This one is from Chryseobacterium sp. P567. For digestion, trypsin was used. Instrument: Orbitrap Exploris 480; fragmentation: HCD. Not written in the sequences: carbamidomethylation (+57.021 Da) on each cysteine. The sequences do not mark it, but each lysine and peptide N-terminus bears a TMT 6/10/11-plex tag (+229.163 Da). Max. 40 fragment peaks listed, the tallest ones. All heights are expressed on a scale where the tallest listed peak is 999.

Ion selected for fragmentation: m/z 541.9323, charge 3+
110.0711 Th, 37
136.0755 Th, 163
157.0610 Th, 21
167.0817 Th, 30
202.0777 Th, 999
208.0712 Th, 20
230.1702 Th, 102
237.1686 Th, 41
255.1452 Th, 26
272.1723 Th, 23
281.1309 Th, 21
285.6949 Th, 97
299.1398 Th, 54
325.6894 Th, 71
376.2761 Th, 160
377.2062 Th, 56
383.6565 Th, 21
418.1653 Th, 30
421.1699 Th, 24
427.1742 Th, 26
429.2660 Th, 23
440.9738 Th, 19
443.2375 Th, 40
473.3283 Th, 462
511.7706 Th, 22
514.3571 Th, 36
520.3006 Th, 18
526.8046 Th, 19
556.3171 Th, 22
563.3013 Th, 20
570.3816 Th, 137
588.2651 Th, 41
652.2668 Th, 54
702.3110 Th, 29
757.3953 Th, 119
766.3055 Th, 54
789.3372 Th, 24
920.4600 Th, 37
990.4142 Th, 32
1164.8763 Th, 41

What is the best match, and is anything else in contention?
1. M[+15.9949]CDNSSNPPK | confident, 99%

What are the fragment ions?
230.1702 -> tag ion | 237.1686 -> y2^2 | 285.6949 -> y3^2 | 376.2761 -> y1 | 377.2062 -> b1 | 473.3283 -> y2 | 570.3816 -> y3 | 588.2651 -> b3-64 | 652.2668 -> b3 | 702.3110 -> b4-64 | 766.3055 -> b4 | 789.3372 -> b5-64 | 990.4142 -> b7-64